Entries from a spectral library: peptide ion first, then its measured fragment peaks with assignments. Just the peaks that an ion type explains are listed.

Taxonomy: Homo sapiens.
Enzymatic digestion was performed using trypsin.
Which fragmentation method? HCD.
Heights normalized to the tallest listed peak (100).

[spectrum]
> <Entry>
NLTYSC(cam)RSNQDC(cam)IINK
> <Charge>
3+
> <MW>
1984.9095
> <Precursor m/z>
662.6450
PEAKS
147.113 : 8.6 y1
200.140 : 100.0 a2
211.108 : 9.2 b2-NH3
228.134 : 33.4 b2
244.129 : 6.1 y2-NH3
261.156 : 28.1 y2
311.172 : 8.0 b3-H2O
329.182 : 6.3 b3
374.240 : 12.3 y3
647.357 : 10.3 y5
704.327 : 3.5 y11++
704.832 : 3.6 y11++ M+1
747.843 : 19.1 y12++
762.378 : 4.0 y6
829.375 : 25.8 y13++
871.385 : 6.7 y14-NH3++
879.900 : 52.5 y14++
964.426 : 9.8 b8-H2O
Match confidence: secure, 99%

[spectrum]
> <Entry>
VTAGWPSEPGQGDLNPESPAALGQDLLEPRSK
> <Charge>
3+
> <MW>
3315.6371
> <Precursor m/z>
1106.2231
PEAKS
283.141 : 5.0 int PGQ
296.124 : 5.5 int PSE-H2O
314.135 : 10.0 int PSE
315.145 : 5.9 int AGW
329.181 : 14.7 b4
416.192 : 24.0 int TAGW
455.189 : 9.3 int PGQGD
487.296 : 43.6 y4
497.250 : 23.8 b5-H2O
515.261 : 36.7 b5
616.341 : 14.1 y5
729.428 : 9.3 y6
810.376 : 5.5 b8-H2O
842.515 : 18.2 y7
904.480 : 14.7 y17++
1104.069 : 4.4 y21++
1104.572 : 9.7 y21++ M+1
1142.616 : 28.2 y10
1245.144 : 61.1 y24++
1255.695 : 13.0 y11
1326.735 : 8.8 y12
1392.696 : 10.4 y27-H2O++
1401.698 : 100.0 y27++
1494.814 : 38.8 y14
1509.695 : 5.2 b15
1581.862 : 14.6 y15
1807.938 : 33.2 y17
2035.078 : 5.7 y19
Match confidence: secure, 99%

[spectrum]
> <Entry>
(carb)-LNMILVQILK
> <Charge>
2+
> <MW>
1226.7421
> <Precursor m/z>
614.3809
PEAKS
86.097 : 29.7 Imm-L/I
87.056 : 11.1 Imm-N
104.053 : 5.8 Imm-M
129.102 : 50.8 a1
130.086 : 7.8 y1-NH3
147.113 : 15.2 y1
157.097 : 44.8 b1
213.161 : 2.4 int LV
214.155 : 2.4 int QI-CO
217.137 : 4.7 int MI-CO
218.096 : 6.0 int NM-CO
227.175 : 4.7 int IL
228.134 : 43.5 int VQ
242.150 : 3.8 int QI
245.132 : 2.5 int MI
246.091 : 5.3 int NM
254.113 : 4.0 b2-NH3
260.197 : 13.3 y2
271.140 : 100.0 b2
341.218 : 31.5 int LVQ
355.234 : 4.2 int QIL
358.218 : 2.5 int MIL
359.175 : 12.1 int NMI
373.281 : 14.3 y3
374.185 : 10.6 a3
385.154 : 5.9 b3-NH3
402.181 : 44.3 b3
454.302 : 21.5 int ILVQ
472.257 : 4.9 int NMIL
483.329 : 5.2 y4-H2O
484.313 : 8.6 y4-NH3
498.236 : 3.5 b4-NH3
501.339 : 20.9 y4
515.265 : 18.8 b4
600.407 : 37.8 y5
628.348 : 7.4 b5
713.492 : 95.6 y6
727.413 : 2.6 b6
826.576 : 59.8 y7
957.617 : 23.1 y8
1054.636 : 2.4 y9-NH3
1071.658 : 14.9 y9
Match confidence: secure, 99%

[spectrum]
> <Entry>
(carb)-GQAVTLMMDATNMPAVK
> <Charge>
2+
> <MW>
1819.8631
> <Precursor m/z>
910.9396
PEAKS
129.103 : 24.2 y1-H2O
130.086 : 7.9 y1-NH3
147.113 : 12.1 y1
169.098 : 7.2 int PA
171.114 : 5.3 int AV
201.124 : 7.8 int VT
216.099 : 5.1 int TN
229.093 : 48.5 b2
246.182 : 12.1 y2
268.166 : 7.6 int PAV
300.130 : 100.0 b3
399.199 : 40.0 b4
414.271 : 75.9 y4
482.234 : 63.1 b5-H2O
500.246 : 11.9 b5
545.312 : 7.3 y5
595.323 : 60.5 b6-H2O
613.323 : 11.3 b6
760.400 : 10.5 y7
831.435 : 11.0 y8
946.477 : 11.7 y9
1077.495 : 41.3 y10
1208.554 : 25.5 y11
1209.561 : 26.4 y11 M+1
1321.616 : 20.7 y12
1422.678 : 31.9 y13
Match confidence: secure, 99%